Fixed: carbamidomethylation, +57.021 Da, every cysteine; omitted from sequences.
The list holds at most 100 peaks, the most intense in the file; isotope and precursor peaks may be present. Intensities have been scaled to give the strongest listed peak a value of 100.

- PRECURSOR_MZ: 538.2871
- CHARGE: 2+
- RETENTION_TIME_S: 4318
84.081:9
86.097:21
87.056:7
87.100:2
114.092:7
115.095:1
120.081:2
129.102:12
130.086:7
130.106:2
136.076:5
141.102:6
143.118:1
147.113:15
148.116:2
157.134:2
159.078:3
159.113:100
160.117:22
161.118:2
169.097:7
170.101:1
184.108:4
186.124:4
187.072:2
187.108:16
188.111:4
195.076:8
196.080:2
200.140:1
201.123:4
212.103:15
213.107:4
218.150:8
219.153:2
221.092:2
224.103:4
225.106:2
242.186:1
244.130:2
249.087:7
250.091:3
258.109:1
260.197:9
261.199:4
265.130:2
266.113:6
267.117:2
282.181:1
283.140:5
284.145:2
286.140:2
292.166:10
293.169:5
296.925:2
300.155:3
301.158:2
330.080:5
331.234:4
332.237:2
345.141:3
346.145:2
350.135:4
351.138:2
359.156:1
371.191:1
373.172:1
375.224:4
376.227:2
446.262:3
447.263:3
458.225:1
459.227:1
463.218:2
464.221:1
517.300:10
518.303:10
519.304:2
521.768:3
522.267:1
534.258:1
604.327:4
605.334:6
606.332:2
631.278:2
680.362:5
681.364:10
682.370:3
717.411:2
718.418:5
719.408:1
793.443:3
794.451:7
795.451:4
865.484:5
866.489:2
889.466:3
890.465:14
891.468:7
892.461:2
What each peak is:
* 84.081 = immonium K-NH3
* 86.097 = immonium L/I
* 87.100 = immonium L/I+i
* 129.102 = y1-H2O
* 130.086 = y1-NH3
* 130.106 = y1-H2O+i
* 147.113 = y1
* 148.116 = y1+i
* 159.078 = int SA
* 159.113 = a2
* 160.117 = a2+i
* 161.118 = a2+2i
* 169.097 = b2-H2O
* 170.101 = b2-H2O+i
* 187.072 = int AD
* 187.108 = b2
* 188.111 = b2+i
* 201.123 = int LS
* 242.186 = y2-H2O
* 244.130 = b3
* 258.109 = int AAD
* 260.197 = y2
* 261.199 = y2+i
* 286.140 = int GDL
* 300.155 = int ADL
* 345.141 = int SAAD
* 359.156 = b4
* 371.191 = int AADL
* 373.172 = int GDLS
* 375.224 = y3
* 376.227 = y3+i
* 446.262 = y4
* 517.300 = y5
* 604.327 = y6
* 717.411 = y7
* 889.466 = y9
Candidates:
1) SVGDLSAADLK	0.99
Modified residues: none | Formula: C45H78N12O18 | Calculated mass: 1074.5557 Da | Bond coverage: 9 of 10 | Protein match: Phosphoglycerate kinase (LOC100795933, I1KTX8) | Residues: 85-95 | Organism: Glycine max | Precursor neutral mass: 1074.560 Da | Order not fixed by the main ion series: S1-V2
Looks chimeric with: NPALYGELAK, charge 2, m/z 538.29; its peaks: b2 212.103, y2 218.150, b3 283.140, y3 331.234, y6 680.362, y7 793.443

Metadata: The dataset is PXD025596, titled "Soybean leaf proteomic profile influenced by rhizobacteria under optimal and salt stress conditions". Species of origin: Glycine max. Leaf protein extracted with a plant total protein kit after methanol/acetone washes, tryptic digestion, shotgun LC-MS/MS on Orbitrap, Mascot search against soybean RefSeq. Sample details: material: leaf; setting: growth chamber, vermiculite; time: 28 days after planting. The protease here was trypsin. What were the spectra measured on? Q Exactive HF.